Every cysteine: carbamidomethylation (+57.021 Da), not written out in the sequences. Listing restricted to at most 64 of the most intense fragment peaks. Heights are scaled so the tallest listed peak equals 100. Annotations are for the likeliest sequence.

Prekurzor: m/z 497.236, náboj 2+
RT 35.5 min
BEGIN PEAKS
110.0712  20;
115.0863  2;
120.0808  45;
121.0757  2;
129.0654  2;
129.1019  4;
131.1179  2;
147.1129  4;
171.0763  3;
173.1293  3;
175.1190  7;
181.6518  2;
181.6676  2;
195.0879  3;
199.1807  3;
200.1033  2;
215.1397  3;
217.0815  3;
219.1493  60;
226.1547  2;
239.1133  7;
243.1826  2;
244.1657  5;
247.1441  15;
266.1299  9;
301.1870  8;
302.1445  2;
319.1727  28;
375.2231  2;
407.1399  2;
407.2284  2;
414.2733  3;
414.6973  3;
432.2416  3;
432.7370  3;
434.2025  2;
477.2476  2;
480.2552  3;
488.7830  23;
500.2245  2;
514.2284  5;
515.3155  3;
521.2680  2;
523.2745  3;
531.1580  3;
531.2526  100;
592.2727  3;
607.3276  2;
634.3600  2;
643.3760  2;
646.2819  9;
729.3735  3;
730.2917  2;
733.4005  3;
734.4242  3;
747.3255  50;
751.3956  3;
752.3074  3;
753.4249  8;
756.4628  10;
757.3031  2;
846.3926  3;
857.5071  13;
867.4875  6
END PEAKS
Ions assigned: y1 +R at 175.1190 | y3 +SG at 319.1727 | y4 +D at 434.2025 | y5 +P at 531.2526 | y5(2+) at 266.1299 | y6 +D at 646.2819 | y7 +T at 747.3255 | y8 +V at 846.3926 | b2 +FV at 247.1441 | y3-NH3 at 302.1445 | y5-NH3 at 514.2284 | y8-H2O(2+) at 414.6973 | a2 at 219.1493 | int. TD at 217.0815 | imm(F) at 120.0808
Plausible peptides:
1) FVTDPDSGR - 0.99
Formula: C42H64N12O16
Calculated monoisotopic mass: 992.4563 Da
Bond coverage: 7 of 8
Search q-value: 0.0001
Protein: Carboxylic acid reductase (car, Q50631)
Residues: 66-74
Neutral mass: 992.457 Da
Stretches of unproven order: S7-G8
Likely co-fragmented peptide: HTLQTLGPK, 2+, precursor 497.79. Ions: y1 at 147.1129 | b2 at 239.1133 | y2 at 244.1657 | y3 at 301.1870 | y4 at 414.2733 | b4 at 480.2552 | y5 at 515.3155 | y6 at 643.3760 | y7 at 756.4628 | y8 at 857.5071

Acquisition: The sample is from Mycobacterium tuberculosis H37Rv. Protease for the digest: trypsin. Measurements were performed with Orbitrap Eclipse as the instrument.